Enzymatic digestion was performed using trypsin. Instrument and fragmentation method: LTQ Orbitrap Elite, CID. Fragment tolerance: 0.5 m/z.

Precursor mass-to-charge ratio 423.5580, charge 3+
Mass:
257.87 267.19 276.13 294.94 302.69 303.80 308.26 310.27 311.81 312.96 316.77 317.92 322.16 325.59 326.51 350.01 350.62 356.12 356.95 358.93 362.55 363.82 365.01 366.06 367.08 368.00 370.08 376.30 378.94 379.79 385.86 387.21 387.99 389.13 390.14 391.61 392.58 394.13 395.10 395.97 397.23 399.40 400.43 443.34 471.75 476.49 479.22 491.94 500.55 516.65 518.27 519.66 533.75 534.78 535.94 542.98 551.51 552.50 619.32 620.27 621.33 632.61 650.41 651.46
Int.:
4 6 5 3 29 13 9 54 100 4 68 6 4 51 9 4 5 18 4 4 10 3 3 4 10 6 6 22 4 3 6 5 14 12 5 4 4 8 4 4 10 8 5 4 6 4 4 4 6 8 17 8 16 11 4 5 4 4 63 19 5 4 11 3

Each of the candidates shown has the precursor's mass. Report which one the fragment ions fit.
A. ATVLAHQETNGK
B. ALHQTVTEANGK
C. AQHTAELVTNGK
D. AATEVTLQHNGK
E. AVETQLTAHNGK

Choose B, ALHQTVTEANGK. The counts of b and y ions that match are 3 for A, 14 for B, 5 for C, 5 for D and 3 for E.

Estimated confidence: 99%
Peak annotations:
316.77 b6-H2O²⁺
619.32 y6
310.27 y6²⁺
325.59 b6²⁺
376.30 b7²⁺
620.27 y6 M+1
518.27 y5
533.75 b10²⁺ or y10-H2O²⁺
650.41 b6
362.55 y10³⁺
322.16 b3
651.46 b6 M+1